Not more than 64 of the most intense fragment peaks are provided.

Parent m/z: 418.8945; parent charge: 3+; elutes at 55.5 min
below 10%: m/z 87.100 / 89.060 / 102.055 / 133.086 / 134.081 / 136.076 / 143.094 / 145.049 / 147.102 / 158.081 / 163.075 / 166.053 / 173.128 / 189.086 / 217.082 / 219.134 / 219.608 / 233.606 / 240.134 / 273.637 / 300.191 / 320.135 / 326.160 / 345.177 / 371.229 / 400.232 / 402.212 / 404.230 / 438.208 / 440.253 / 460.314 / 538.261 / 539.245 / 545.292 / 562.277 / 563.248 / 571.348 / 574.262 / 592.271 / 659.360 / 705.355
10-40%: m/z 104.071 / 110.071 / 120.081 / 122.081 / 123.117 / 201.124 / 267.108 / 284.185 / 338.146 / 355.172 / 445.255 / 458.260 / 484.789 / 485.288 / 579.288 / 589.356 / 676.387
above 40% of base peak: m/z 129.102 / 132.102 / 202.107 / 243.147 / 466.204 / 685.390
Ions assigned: 466.204: b4, 132.102: y1, 110.071: Imm-H, 458.260: internal LSEK, 267.108: b2, 676.387: y6, 338.146: b3, 201.124: y2-H2O, 579.288: b5, 589.356: y5, 219.134: y2, 320.135: b3-H2O, 371.229: internal EKI, 460.314: y4, 102.055: Imm-E, 345.177: internal SEK, 233.606: b4++, 571.348: y5-H2O, 438.208: a4, 659.360: y6-NH3
Proposed peptide: HEAQLSEKISL
Chance of being right: 99%
Cleavages seen: 8 of 10
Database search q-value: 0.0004
Protein: Nuclear pore complex protein Nup155 (NUP155, O75694)

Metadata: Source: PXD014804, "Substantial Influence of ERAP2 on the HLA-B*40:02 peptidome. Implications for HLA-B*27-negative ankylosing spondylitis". The biological material was derived from Homo sapiens. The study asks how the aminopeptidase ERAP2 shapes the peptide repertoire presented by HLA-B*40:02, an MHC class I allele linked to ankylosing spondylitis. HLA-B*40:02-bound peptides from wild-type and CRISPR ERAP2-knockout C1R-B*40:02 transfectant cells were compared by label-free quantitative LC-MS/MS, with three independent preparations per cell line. Conditions of this sample: strain: HMy2.C1R transfected with HLA-B*40:02; material: B lymphoblastoid cells; extract: HLA class I-bound peptides (W6/32 immunoaffinity, acid elution). Protease treatment was omitted before the peptides were measured. The mass spectrometer used was Q Exactive, with HCD as the fragmentation method.